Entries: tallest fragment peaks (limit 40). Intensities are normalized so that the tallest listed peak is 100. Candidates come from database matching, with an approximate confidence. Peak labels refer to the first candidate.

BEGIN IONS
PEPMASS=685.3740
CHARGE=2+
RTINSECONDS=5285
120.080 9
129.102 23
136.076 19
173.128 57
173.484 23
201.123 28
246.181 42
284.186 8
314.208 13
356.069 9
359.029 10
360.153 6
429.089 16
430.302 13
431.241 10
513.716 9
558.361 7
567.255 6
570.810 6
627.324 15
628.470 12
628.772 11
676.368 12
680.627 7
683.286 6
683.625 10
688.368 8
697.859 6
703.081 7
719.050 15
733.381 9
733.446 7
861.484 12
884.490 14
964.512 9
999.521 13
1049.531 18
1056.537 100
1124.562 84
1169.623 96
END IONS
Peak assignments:
1056.537 y9
1169.623 y10
1124.562 b10
173.128 a2
246.181 y2
201.123 b2
136.076 Imm-Y
884.490 y7
430.302 y4
314.208 b3
999.521 y8
676.368 prec-H2O^2
558.361 y5
Call: SLLGDYYQAIKV
Assignment confidence: 99%
Monoisotopic mass: 1368.7289 Da; Precursor error: +3.3 ppm; Bond coverage: 7 of 11; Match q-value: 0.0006; From protein: Eukaryotic translation initiation factor 3 subunit L (EIF3L, Q9Y262); Observed mass: 1368.733 Da; Order taken from the database: S1-L2, A9-I10, K11-V12

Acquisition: The specimen is from Homo sapiens. Conditions of this sample: run type: fraction series; strain: SK-N-MC expressing HLA-A*02:01; material: cells; health: Ewing sarcoma; treatment: untreated; extract: HLA class I peptides (bb7.2 immunoprecipitation); fraction: 6. No protease was used to prepare these peptides. Acquired on Orbitrap Fusion.